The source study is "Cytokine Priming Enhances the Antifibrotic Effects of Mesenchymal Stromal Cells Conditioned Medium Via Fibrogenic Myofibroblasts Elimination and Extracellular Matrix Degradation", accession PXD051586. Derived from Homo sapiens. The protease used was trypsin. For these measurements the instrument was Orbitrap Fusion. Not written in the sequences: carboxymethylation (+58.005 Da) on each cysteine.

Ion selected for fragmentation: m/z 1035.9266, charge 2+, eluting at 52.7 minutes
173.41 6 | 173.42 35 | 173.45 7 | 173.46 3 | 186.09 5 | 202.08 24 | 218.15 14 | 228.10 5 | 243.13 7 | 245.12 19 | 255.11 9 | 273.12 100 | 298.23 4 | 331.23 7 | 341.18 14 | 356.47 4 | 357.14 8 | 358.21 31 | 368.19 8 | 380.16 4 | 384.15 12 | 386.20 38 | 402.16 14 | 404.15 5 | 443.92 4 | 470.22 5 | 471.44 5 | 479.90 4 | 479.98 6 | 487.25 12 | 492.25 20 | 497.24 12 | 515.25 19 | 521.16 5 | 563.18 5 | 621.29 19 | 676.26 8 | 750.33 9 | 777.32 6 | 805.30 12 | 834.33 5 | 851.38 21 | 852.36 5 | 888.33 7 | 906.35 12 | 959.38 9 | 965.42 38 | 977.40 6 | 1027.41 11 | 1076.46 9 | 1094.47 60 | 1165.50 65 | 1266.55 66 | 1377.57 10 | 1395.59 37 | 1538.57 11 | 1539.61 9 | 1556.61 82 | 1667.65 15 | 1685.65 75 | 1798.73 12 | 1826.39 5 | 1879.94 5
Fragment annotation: 218.15 y2 +AK; 331.23 y3 +I; 492.25 y4 +C; 621.29 y5 +E; 750.33 y6 +E; 851.38 y7 +T; 965.42 y8 +N; 1094.47 y9 +E; 1165.50 y10 +A; 1266.55 y11 +T; 1395.59 y12 +E; 1556.61 y13 +C; 1685.65 y14 +E; 1798.73 y15 +I; 202.08 b3 +SGG; 273.12 b4 +A; 386.20 b5 +I; 515.25 b6 +E; 676.26 b7 +C; 805.30 b8 +E; 906.35 b9 +T; 977.40 b10 +A; 1076.46 y9-18; 1377.57 y12-18; 1667.65 y14-18; 834.33 y14-18^2; 255.11 b4-18; 368.19 b5-18; 497.24 b6-18; 888.33 b9-18; 959.38 b10-18; 245.12 a4; 358.21 a5; 487.25 a6; 1027.41 p-17^2; 186.09 internal GGA; 243.13 internal IE; 404.15 internal IEC
Match: SGGAIECETAENTEECIAK [very strong, 99%]
Mods: only the fixed ones; Formula: C81H131N21O38S2; Monoisotopic mass: 2069.8405 Da; Error: -0.9 ppm; Explained intensity: 83%; Cleavages seen: 15 of 18; Taxon: Bos taurus; Peptide ends: one end was not made by the enzyme; Residues whose order the peaks leave open: S1-G3, A18-K19